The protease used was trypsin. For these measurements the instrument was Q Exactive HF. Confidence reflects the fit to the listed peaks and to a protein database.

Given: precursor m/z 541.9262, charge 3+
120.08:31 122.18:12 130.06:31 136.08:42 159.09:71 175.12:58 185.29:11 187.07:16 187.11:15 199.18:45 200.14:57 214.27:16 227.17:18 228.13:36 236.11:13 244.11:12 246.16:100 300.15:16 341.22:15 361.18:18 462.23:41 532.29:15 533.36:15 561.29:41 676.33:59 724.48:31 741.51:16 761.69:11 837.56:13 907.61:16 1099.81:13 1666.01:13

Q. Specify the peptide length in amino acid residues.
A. 14 residues in total.

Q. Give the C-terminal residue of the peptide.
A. R = arginine.

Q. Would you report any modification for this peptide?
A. No modifications to list.

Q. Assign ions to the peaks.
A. 175.12 y1, 246.16 y2, 361.18 y3, 462.23 y4, 561.29 y5, 676.33 y6, 227.17 b2, 199.18 a2, 187.07 internal AD, 244.11 internal GW, 300.15 internal LAD, 136.08 Imm-Y, 159.09 Imm-W

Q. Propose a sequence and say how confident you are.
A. LLADEYGWDVTDAR
P(correct): 99%

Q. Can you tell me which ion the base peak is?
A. Peak m/z 246.16 -> y2: the last 2 residues (AR), charge 1+.